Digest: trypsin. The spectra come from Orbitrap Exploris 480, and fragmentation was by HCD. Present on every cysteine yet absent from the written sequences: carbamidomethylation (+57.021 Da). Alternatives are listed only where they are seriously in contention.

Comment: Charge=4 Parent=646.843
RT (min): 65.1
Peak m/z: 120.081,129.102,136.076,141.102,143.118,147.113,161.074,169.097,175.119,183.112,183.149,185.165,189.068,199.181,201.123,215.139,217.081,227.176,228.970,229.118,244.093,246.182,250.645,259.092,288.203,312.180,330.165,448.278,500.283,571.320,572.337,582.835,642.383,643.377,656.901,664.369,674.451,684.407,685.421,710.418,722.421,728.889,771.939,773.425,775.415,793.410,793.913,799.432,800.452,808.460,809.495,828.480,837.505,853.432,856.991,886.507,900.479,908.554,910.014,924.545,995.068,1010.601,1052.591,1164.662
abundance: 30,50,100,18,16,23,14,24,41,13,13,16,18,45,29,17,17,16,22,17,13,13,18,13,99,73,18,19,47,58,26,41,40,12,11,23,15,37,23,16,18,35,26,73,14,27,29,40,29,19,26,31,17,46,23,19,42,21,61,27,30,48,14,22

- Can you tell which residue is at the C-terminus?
  Arginine, R.

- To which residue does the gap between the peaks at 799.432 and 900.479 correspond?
  Observed difference: 101.047. Matching residue: threonine (T). Residue mass: 101.048.

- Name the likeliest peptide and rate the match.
  KELLHTITLDYEEVTDIAPDIR 0.99

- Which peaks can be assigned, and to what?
  136.076 imm. Y | 175.119 y1+ | 250.645 y4++ | 288.203 y2+ | 330.165 internal TLD | 500.283 y4+ | 571.320 y5+ | 582.835 b10++ | 664.369 b11++ | 684.407 y6+ | 722.421 b6+ | 728.889 b12++ | 793.410 b13++ | 793.913 b13++ iso1 | 799.432 y7+ | 900.479 y8+ | 1164.662 b10+

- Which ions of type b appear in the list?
  b6, b10, b11, b12 and b13.

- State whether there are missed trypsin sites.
  The peptide has 1, after K1.

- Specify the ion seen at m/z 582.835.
  That's b10++ at m/z 582.835, in other words the first 10 residues (KELLHTITLD), charge 2+.